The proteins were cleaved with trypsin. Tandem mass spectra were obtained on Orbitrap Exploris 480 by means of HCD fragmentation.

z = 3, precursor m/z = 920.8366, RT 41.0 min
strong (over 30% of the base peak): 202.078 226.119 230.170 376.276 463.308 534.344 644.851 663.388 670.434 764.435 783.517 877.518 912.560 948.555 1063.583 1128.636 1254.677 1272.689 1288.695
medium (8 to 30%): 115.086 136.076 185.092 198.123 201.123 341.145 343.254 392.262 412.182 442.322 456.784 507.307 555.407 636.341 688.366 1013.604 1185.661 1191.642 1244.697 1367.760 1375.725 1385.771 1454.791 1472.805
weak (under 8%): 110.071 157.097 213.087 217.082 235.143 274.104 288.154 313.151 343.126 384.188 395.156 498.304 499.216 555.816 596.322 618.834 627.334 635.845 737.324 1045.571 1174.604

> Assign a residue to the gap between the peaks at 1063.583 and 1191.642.
The step is 128.059; glutamine (Q) has residue mass 128.059 and matches it.

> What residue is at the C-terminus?
Residue: lysine (K).

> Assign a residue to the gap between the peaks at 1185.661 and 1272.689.
Subtraction gives 87.028, which matches the residue mass of serine (S) (87.032).

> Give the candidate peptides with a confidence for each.
[TMT6plex]-LVLDIETDGSISPQN[Deamidated]ALTEASK[TMT6plex], probability 0.98

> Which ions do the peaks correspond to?
int SP-28 = 157.097, int SP = 185.092, int PQ-28 = 198.123, int SI = 201.123, int TD = 217.082, int PQ = 226.119, intact tag = 230.170, int TDG = 274.104, int SIS = 288.154, int SPQ = 313.151, int PQN[Deamidated] = 341.145, b(1) = 343.254, y(1) = 376.276, int PQN[Deamidated]A = 412.182, b(2) = 442.322, y(2) = 463.308, y(3) = 534.344, b(3) = 555.407, y(9)(2+) = 596.322, y(10)-18(2+) = 635.845, y(10)-17(2+) = 636.341, y(10)(2+) = 644.851, y(4) = 663.388, b(4) = 670.434, y(11)(2+) = 688.366, y(5) = 764.435, b(5) = 783.517, y(6) = 877.518, b(6) = 912.560, y(7) = 948.555, b(7) = 1013.604, y(8)-18 = 1045.571, y(8) = 1063.583, b(8) = 1128.636, y(9)-17 = 1174.604, b(9) = 1185.661, y(9) = 1191.642, a(10) = 1244.697, b(10)-18 = 1254.677, b(10) = 1272.689, y(10) = 1288.695, b(11)-18 = 1367.760, y(11) = 1375.725, b(11) = 1385.771, b(12)-18 = 1454.791, b(12) = 1472.805

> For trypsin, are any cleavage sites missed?
There are none.

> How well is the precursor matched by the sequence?
Taking 920.8355 as the calculated m/z, the error equals +1.2 ppm.

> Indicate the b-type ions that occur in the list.
b1, b2, b3, b4, b5, b6, b7, b8, b9, b10, b11 and b12.

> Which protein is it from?
DNA-directed RNA polymerase subunit alpha (rpoA, A0A1Z3W7H6, Chryseobacterium indologenes), residues 198 to 219 (shared; other genes: 1).